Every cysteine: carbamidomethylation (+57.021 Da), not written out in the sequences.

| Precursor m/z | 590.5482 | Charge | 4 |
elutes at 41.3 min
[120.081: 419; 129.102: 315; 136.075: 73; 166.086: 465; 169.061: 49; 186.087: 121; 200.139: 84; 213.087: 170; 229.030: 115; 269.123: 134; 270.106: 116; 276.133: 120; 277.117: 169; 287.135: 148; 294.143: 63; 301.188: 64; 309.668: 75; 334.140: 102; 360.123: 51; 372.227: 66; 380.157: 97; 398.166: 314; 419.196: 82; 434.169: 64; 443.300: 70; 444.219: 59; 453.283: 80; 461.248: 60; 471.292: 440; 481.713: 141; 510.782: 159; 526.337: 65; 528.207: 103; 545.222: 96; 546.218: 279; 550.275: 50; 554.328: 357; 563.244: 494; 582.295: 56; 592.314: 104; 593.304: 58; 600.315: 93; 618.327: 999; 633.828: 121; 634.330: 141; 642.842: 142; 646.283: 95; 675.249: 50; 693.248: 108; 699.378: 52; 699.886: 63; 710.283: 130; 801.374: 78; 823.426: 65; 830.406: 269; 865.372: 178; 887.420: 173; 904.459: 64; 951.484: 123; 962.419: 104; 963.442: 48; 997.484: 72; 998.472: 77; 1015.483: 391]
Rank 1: KGQPREPQVYTLPPSREEM[+15.9949]T (prob. 0.90)
Modifications: oxidation on M19; Monoisotopic mass: 2358.1638 Da; Precursor error: -0.0 ppm; Bonds covered: 6 of 19; Observed mass: 2358.164 Da; Order not fixed by the main ion series: K1-Q8, P14-T20
Fragment ions: 865.372 y7 | 962.419 y8 | 481.713 y8^2 | 461.248 b8^2 | 510.782 b9^2 | 592.314 b10^2 | 642.842 b11^2 | 699.378 b12^2 | 801.374 y7-CH4SO | 904.459 b8-NH3 | 633.828 b11-H2O^2 | 634.330 b11-NH3^2 | 136.075 immonium Y
Likely co-fragmented peptide: KATAVM[+15.9949]PDGQF, charge 2, m/z 590.79; its peaks: 166.086 y1 | 200.139 b2 | 294.143 y2 | 301.188 b3 | 372.227 b4 | 471.292 b5 | 563.244 y5 | 618.327 b6 | 710.283 y6 | 830.406 b8 | 1015.483 b10

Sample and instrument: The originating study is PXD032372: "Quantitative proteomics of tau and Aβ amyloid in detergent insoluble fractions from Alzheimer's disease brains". The analysed material came from Homo sapiens. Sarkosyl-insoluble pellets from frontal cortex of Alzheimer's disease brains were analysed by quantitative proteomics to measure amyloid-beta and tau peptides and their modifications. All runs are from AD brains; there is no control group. Recorded for this sample: material: frontal cortex; clinical group: Alzheimer's disease. Proteins were subjected to digestion with Lys-N. Fragmentation by HCD; spectra measured on Orbitrap Eclipse.